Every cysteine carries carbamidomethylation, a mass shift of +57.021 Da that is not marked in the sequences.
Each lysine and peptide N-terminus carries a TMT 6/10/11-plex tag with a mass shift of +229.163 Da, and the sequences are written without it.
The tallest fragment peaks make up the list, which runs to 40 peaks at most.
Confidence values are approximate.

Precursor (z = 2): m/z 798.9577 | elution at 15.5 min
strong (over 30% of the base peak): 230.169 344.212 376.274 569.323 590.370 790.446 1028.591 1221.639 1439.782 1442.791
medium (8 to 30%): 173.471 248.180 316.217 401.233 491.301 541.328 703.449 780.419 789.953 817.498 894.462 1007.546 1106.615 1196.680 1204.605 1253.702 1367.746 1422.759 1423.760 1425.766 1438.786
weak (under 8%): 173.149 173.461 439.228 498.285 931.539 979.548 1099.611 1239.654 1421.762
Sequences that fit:
#1 NGPAPNNIVDK (near certain, 99%)
Formula: C64[13C]8H119N17[15N]2O21; Mass error: -1.8 ppm; Order not shown by the fragments: none
Fragment annotation: 230.169 whole tag, 316.217 a1, 344.212 b1, 376.274 y1, 401.233 b2, 439.228 int. PNNI, 491.301 y2, 498.285 b3, 541.328 a4, 569.323 b4, 590.370 y3, 703.449 y4, 780.419 b6, 789.953 p-H2O^2+, 790.446 p-NH3^2+, 817.498 y5, 894.462 b7, 931.539 y6, 979.548 a8, 1007.546 b8, 1028.591 y7, 1106.615 b9, 1196.680 y9, 1204.605 b10-NH3, 1221.639 b10, 1253.702 y10

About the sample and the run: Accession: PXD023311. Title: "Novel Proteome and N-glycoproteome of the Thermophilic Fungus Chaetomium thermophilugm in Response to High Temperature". Sample: Thermochaetoides thermophila. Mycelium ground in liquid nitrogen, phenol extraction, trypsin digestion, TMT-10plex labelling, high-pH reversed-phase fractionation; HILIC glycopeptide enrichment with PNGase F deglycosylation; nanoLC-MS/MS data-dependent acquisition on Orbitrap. Experimental condition: strain: CGMCC 3.17990; material: mycelium; medium: CCM medium; time: 3 days growth; temperature: 30, 50 and 55 °C mixed in one TMT set; fraction: 1. Protein cleavage by trypsin. MS/MS on Q Exactive Plus, fragmentation by HCD.